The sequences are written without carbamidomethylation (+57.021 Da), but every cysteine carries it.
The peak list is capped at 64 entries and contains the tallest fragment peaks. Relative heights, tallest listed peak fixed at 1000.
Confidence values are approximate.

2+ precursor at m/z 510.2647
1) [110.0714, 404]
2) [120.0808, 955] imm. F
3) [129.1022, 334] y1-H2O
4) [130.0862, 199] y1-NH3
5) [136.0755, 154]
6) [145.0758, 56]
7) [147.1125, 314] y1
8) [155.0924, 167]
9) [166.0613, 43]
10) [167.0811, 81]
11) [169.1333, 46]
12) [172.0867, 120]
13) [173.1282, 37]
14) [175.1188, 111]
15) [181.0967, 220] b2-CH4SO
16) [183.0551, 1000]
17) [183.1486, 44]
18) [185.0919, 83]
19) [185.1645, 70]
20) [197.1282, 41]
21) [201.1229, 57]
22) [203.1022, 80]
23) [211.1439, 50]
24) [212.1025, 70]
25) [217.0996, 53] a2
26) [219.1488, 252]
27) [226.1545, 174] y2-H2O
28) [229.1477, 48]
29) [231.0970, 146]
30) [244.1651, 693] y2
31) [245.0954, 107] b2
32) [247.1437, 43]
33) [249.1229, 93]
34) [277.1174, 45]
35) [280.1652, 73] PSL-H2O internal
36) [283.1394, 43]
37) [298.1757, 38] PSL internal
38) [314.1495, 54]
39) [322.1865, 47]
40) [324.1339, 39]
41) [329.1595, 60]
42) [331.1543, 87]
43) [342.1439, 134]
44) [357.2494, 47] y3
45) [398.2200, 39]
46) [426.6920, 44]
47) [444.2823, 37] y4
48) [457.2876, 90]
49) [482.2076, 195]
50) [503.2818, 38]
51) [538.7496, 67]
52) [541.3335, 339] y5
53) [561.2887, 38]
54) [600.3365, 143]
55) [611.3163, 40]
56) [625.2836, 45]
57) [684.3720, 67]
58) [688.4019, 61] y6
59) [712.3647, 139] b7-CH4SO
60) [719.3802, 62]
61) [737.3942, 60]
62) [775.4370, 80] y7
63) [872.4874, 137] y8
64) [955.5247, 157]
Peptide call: M(ox)PSFPSLPK
Posterior probability: 99%
Modified residues: oxidation on M1; Precursor mass error: -0.9 ppm; Matched intensity: 45%; Cleavages seen: 8 of 8

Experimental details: Organisms in this study: Spodoptera frugiperda and Trichoplusia ni. The sample: strain: Sf21; material: cells; extract: tryptic peptides, high pH reversed-phase prefractionated; method: MaxQuant Andromeda peak list, HCD FTMS. Peptides were produced with trypsin as the protease. Peaks come from MaxQuant's processed lists, in which most multiply charged fragments are given as 1+.